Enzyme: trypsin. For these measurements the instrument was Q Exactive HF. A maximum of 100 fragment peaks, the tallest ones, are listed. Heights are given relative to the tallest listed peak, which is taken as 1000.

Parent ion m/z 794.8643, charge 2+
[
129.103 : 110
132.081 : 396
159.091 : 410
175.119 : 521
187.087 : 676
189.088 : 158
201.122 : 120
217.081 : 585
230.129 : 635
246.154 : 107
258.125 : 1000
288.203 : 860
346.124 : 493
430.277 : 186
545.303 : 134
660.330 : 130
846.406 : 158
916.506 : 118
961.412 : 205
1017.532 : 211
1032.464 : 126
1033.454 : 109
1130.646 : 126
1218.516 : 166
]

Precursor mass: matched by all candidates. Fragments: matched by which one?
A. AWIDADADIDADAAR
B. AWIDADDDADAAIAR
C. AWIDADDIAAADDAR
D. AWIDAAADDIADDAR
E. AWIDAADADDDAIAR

E

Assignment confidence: 0.99
Labelled peaks: imm. W = 159.09 | y1+ = 175.12 | a2+ = 230.13 | y2+ = 246.15 | b2+ = 258.13 | y4+ = 430.28 | y5+ = 545.30 | y6+ = 660.33 | y8+ = 846.41 | y9+ = 961.41 | y10+ = 1032.46 | y12+ = 1218.52